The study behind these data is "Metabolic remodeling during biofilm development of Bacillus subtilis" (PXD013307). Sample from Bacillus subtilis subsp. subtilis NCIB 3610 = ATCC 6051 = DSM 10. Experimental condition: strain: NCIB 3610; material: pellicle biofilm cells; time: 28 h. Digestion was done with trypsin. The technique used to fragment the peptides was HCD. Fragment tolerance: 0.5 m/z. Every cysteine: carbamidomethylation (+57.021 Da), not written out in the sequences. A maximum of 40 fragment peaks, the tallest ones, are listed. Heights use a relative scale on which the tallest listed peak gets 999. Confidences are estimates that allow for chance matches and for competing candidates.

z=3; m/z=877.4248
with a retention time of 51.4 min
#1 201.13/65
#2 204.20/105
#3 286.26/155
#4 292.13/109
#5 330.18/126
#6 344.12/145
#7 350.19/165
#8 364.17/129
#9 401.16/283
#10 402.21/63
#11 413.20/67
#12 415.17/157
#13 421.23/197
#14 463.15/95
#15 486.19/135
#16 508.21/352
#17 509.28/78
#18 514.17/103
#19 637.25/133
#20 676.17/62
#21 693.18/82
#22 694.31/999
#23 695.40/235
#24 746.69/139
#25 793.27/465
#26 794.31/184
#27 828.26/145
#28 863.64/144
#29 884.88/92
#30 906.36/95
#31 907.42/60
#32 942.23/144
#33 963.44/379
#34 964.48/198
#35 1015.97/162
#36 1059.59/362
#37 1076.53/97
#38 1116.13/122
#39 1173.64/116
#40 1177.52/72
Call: AVDDLSFDIYKGETLGLVGESGCGK (99%)
Formula: C114H180N28O41S
Mass error: -2.1 ppm
Explained intensity: 74%
Cleavages seen: 19 of 24
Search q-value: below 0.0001
From protein: Oligopeptide transport ATP-binding protein OppF (oppF, P24137)
Position in protein: 24-48
Observed mass: 2629.253 Da
Residues the ladder does not order: A1-D3, K11-E13, G24-K25
Ion assignments: 201.13 [b(4)^2+], 204.20 [y(2)], 286.26 [b(3)], 364.17 [y(3)], 401.16 [b(4)], 402.21 [b(4) isotope], 421.23 [y(4)], 508.21 [y(5)], 509.28 [y(5) isotope], 514.17 [b(5)], 637.25 [y(6)], 676.17 [y(7)-H2O], 694.31 [y(7)], 695.40 [y(7) isotope], 746.69 [y(15)^2+], 793.27 [y(8)], 794.31 [y(8) isotope], 828.26 [y(16)^2+], 884.88 [y(17)^2+], 906.36 [y(9)], 907.42 [y(9) isotope], 942.23 [y(18)^2+], 963.44 [y(10)], 964.48 [y(10) isotope], 1015.97 [y(19)^2+], 1076.53 [y(11)], 1177.52 [y(12)]